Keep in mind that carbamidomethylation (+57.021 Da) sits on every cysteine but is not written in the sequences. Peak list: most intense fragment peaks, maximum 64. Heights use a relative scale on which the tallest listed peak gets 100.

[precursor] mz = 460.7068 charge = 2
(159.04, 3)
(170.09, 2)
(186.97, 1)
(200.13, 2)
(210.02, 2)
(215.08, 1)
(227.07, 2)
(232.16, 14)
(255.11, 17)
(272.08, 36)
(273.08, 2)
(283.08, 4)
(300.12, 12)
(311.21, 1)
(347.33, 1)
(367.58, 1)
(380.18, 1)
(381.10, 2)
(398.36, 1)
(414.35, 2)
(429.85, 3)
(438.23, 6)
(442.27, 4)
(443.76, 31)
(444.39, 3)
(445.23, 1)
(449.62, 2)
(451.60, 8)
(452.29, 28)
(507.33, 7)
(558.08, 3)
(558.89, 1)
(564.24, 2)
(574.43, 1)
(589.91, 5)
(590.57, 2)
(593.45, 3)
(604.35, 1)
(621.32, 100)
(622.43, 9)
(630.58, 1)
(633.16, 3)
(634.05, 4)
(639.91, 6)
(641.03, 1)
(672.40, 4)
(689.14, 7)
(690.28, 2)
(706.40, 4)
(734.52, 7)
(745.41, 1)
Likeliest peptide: WINCDGR
ID confidence: 99%
Modified residues: only the fixed ones
Molecular formula: C38H57N13O12S
Calculated mass: 919.3970 Da
Mass error: +2.2 ppm
Matched intensity: 56%
Cleavages seen: 4 of 6
Assigned peaks:
| m/z | ion |
|---|---|
| 621.32 | y5 |
| 272.08 | a2 |
| 232.16 | y2 |
| 300.12 | b2 |
| 622.43 | y5 isotope |
| 451.60 | parent-H2O++ |
| 507.33 | y4 |
| 734.52 | y6 |
| 689.14 | b5 |
| 672.40 | b5-NH3 |
| 690.28 | b5 isotope |

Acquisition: Cells harvested by centrifugation; 100 µg total protein digested per sample; peptides separated into eight fractions, each analysed by LC-MS/MS on LTQ Orbitrap Elite. Conditions of this sample: organism: Thraustochytrium sp; strain: ATCC 26185; material: cells; treatment: NaCl 0 g/L. Protein cleavage by trypsin. Ion dissociation was performed by CID. The fragment scans are low resolution (about ±0.5 m/z).